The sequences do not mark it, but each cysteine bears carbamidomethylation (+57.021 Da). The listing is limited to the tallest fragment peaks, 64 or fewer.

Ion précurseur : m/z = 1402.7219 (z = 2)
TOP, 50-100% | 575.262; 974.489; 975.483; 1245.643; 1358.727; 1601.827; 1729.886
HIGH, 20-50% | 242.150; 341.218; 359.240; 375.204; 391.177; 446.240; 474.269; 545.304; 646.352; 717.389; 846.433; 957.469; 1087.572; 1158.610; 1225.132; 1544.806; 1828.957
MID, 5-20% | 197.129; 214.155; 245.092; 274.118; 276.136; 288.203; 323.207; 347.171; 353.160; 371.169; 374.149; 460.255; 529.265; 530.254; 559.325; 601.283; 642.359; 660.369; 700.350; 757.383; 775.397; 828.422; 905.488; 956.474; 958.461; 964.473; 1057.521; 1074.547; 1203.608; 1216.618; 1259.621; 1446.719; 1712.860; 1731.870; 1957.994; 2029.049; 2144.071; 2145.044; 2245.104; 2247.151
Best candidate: W[+15.9949]ISAIQVCTGKWISAIQEATADALR
Match probability: 0.60
Observed mass: 2803.429 Da
Assignments: int IQ-CO at 214.155; int IQ at 242.150; y2 at 288.203; int IQV at 341.218; y3 at 359.240; a3 at 375.204; y4 at 474.269; y5 at 545.304; y6 at 646.352; y7 at 717.389; y8-H2O at 828.422; y8 at 846.433; b8-H2O at 956.474; y9-NH3 at 957.469; b9-H2O at 1057.521; y10 at 1087.572; y11 at 1158.610; y12 at 1245.643; y13 at 1358.727; b12 at 1446.719; y14 at 1544.806

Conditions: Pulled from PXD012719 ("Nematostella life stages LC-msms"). Sample organism: Nematostella vectensis. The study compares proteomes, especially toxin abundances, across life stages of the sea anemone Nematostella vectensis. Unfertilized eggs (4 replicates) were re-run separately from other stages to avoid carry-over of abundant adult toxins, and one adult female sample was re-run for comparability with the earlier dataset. The enzyme used for digestion was trypsin. Precursors were fragmented using HCD; instrument: Q Exactive.